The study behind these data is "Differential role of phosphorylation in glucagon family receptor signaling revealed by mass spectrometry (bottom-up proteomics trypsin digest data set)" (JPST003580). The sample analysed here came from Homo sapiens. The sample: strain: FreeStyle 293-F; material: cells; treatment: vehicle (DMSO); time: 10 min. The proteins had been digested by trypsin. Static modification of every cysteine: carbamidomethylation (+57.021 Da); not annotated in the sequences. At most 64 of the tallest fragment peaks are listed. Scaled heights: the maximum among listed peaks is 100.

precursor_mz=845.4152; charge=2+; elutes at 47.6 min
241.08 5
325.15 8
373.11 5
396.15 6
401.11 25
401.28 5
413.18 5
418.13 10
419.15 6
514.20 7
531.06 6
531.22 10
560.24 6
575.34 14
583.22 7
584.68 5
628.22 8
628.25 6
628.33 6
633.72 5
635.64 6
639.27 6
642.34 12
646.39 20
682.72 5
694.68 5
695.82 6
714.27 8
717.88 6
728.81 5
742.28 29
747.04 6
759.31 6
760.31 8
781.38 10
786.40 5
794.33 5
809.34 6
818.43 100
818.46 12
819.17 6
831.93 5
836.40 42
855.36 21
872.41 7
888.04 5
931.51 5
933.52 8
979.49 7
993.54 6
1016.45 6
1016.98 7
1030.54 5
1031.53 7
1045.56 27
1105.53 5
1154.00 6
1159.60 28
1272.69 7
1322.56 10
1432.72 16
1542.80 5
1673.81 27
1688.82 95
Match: QECLNNIGDASSLIR
Confidence in the match: 0.99
Modified residues: only the fixed ones; Chemical formula: C68H116N22O26S; Precursor mass error: +0.4 ppm; Explained intensity: 51%; Bonds covered: 10 of 14; Organism: Homo sapiens; Order not shown by the fragments: G8-D9, L13-R15
What each peak is: b2-NH3 at 241.08; b3-NH3 at 401.11; y3 at 401.28; b3 at 418.13; b4-NH3 at 514.20; b4 at 531.22; y5 at 575.34; y12-NH3++ at 628.33; y6 at 646.39; b6-NH3 at 742.28; b6 at 759.31; y14++ at 781.38; y8 at 818.43; precursor-H2O++ at 836.40; b7-NH3 at 855.36; b7 at 872.41; y9 at 931.51; y10 at 1045.56; y11 at 1159.60; y12 at 1272.69; y13 at 1432.72